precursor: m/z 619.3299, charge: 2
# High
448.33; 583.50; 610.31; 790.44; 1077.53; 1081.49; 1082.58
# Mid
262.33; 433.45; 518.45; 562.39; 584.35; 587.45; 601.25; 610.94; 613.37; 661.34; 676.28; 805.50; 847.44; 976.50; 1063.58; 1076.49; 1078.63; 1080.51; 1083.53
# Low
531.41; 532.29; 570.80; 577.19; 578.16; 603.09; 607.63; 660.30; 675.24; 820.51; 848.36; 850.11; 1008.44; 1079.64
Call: (tmtpro)-QELDC(cam)LR - 0.95
Modified residues: a TMTpro tag on the N-terminus and carbamidomethylation on C5; Formula: C45[13C]7H89N13[15N]2O17S; Precursor mass error: -0.4 ppm; Share of listed intensity explained: 36%; Bonds covered: 4 of 6; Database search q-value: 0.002; Organism: Homo sapiens
Fragment annotation: {"433.45": "b1", "448.33": "y3", "562.39": "b2", "610.31": "precursor-18^2", "676.28": "y5", "790.44": "b4", "805.50": "y6", "1063.58": "b6"}

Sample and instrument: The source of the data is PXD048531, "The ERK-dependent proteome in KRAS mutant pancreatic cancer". The sample was sourced from Homo sapiens. Sample details: material: cultured cells; health: pancreatic ductal adenocarcinoma (KRAS mutant); extract: total peptides (global proteome); multiplexed conditions: SCH772984 1 uM vs vehicle (DMSO), 1 h and 24 h; fraction: 8. Peptides were generated by digestion with trypsin. MS instrument: Orbitrap Fusion Lumos | fragmentation: CID. Fragment tolerance: 0.5 m/z.